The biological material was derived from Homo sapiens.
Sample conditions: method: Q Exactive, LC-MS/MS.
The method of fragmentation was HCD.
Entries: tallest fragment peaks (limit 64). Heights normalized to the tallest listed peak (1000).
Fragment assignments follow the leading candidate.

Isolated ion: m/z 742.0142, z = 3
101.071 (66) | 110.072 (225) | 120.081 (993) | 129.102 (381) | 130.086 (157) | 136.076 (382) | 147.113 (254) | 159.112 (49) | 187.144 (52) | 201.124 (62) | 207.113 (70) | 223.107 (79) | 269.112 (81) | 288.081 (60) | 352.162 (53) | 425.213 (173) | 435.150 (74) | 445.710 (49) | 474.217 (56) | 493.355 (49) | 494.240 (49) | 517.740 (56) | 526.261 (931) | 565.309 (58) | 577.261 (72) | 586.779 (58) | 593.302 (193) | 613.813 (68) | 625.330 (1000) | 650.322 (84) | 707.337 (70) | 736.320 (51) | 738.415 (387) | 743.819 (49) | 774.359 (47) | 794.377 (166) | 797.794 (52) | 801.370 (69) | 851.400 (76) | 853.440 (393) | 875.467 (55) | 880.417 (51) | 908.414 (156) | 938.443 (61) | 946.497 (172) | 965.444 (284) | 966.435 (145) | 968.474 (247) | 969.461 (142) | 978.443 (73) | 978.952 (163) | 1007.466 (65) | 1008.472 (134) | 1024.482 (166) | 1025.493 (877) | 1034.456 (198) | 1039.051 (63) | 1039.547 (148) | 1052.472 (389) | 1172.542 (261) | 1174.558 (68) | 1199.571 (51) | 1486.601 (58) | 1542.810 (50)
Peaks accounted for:
- 269.112: y2
- 425.213: y3
- 526.261: y4
- 625.330: y5
- 738.415: y6
- 853.440: y7
- 968.474: y8
- 1025.493: y9
- 1172.542: y10
- 586.779: y10++
- 494.240: b4
- 593.302: b5
- 650.322: b6
- 707.337: b7
- 794.377: b8
- 851.400: b9
- 908.414: b10
- 965.444: b11
- 1052.472: b12
- 1486.601: b16
- 743.819: b16++
- 1007.466: y9-H2O
- 1008.472: y9-NH3
- 978.952: y20-NH3++
- 445.710: b10-H2O++
- 474.217: b11-H2O++
- 1034.456: b12-H2O
- 517.740: b12-H2O++
- 969.461: b20-H2O++
- 223.107: a2
- 565.309: a5
- 1024.482: a12
- 201.124: internal VT
- 288.081: internal GDN[Deamidated]
- 435.150: internal FGDN[Deamidated]
- 120.081: immonium F
- 136.076: immonium Y
Possible identities:
  SYRSVGGSGGGSFGDN[Deamidated]LVTRSY	secure
Formula: C94H142N28O35; Matched intensity: 77%; Source protein: Prelamin-A/C (LMNA, P02545); Position in protein: 625-646; Taxon: Homo sapiens; Measured neutral mass: 2223.021 Da; Order not fixed by the main ion series: S1-S4, S21-Y22